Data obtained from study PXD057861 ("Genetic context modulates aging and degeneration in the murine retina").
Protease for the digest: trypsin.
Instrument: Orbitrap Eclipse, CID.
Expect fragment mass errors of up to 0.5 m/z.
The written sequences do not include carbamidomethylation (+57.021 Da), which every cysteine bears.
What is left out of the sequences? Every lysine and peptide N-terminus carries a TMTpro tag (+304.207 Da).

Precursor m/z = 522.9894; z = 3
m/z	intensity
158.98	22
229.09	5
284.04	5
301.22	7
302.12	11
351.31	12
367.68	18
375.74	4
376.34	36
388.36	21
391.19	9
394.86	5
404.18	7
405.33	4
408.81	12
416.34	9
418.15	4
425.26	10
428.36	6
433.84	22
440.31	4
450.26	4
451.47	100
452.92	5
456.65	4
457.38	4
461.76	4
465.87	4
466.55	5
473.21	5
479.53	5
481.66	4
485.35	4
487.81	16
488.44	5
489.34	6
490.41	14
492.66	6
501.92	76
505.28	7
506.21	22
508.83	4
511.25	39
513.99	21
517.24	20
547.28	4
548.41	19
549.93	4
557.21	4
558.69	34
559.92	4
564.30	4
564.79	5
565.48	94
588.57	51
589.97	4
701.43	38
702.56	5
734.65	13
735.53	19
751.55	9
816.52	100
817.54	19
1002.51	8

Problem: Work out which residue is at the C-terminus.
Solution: Lysine [K].

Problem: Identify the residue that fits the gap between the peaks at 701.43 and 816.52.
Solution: The peaks are 115.09 apart, matching aspartate (D) with residue mass 115.03.

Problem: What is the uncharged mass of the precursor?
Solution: Multiplying (m/z − 1.00728) by 3 gives a neutral mass of 1565.946 Da.

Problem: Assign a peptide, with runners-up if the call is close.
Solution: LAVLDWNK
Assignment confidence: 0.99

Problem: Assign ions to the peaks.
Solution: 451.47: y1 | 565.48: y2 | 751.55: y3 | 376.34: y3++ | 433.84: y4++ | 490.41: y5++ | 489.34: b2 | 588.57: b3 | 701.43: b4 | 351.31: b4++ | 816.52: b5 | 408.81: b5++ | 501.92: b6++ | 558.69: b7++ | 548.41: y2-NH3 | 734.65: y3-NH3 | 517.24: precursor-H2O+++ | 158.98: Imm-W | 702.56: b4 M+1 | 817.54: b5 M+1

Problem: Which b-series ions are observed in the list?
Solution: b2, b3, b4, b5, b6 and b7.

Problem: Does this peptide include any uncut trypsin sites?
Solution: It has none.

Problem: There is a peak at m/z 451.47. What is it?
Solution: m/z 451.47 = y1; the last residue (K), charge 1+.